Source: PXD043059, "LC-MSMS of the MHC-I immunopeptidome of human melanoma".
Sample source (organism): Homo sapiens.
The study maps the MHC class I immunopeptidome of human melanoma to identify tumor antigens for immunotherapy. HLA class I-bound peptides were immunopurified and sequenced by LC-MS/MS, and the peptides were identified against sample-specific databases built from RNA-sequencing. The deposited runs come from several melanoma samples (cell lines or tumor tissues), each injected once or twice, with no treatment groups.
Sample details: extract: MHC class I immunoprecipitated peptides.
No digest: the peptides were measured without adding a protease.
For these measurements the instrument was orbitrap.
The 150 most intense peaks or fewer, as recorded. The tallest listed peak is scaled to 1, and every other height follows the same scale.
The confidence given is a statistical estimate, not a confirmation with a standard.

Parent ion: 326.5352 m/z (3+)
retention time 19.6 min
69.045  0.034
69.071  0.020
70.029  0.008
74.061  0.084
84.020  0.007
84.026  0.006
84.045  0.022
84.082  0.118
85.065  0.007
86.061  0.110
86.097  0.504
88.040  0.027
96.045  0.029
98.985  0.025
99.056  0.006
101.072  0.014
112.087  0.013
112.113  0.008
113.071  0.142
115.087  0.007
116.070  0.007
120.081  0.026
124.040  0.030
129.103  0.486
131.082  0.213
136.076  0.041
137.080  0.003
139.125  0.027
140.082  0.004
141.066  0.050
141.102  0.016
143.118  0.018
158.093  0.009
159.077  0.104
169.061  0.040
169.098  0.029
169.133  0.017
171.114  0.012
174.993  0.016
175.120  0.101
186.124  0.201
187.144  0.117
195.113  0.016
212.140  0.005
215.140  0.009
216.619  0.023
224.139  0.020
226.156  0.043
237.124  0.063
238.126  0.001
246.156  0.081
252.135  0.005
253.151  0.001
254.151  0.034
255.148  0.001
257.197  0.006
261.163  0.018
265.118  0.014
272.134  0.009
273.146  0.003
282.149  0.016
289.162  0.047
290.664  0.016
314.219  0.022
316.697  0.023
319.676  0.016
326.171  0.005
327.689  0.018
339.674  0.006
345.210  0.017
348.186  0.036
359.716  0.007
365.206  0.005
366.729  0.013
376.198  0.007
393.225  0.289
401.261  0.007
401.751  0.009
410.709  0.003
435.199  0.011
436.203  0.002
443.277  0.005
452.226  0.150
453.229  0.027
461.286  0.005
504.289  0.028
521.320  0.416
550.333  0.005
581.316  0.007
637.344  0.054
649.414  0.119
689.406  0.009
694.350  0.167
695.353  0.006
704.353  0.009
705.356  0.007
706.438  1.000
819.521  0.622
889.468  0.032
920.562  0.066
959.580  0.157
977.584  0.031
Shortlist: {"GTIGKKFAR": "99%"}
Precursor error: +2.0 ppm
Share of listed intensity explained: 66%
Measured neutral mass: 976.584 Da
Interpreted peaks: 175.120 [y1+], 246.156 [y2+], 393.225 [y3+], 521.320 [y4+], 261.163 [y4++], 649.414 [y5+], 706.438 [y6+], 819.521 [y7+], 920.562 [y8+], 159.077 [b2+], 158.093 [y1-NH3+], 376.198 [y3-NH3+], 504.289 [y4-NH3+], 316.697 [y5-NH3++], 689.406 [y6-NH3+], 345.210 [y6-NH3++], 401.751 [y7-NH3++], 141.066 [b2-H2O+], 254.151 [b3-H2O+], 131.082 [a2+], 977.584 [precursor+], 143.118 [internal IG-CO], 171.114 [internal IG], 186.124 [internal GK], 187.144 [internal TI-CO], 215.140 [internal TI], 257.197 [internal KK], 314.219 [internal GKK], 461.286 [internal GKKF], 74.061 [immonium T], 84.082 [immonium K-NH3], 86.097 [immonium L/I], 112.087 [immonium R-NH3], 120.081 [immonium F]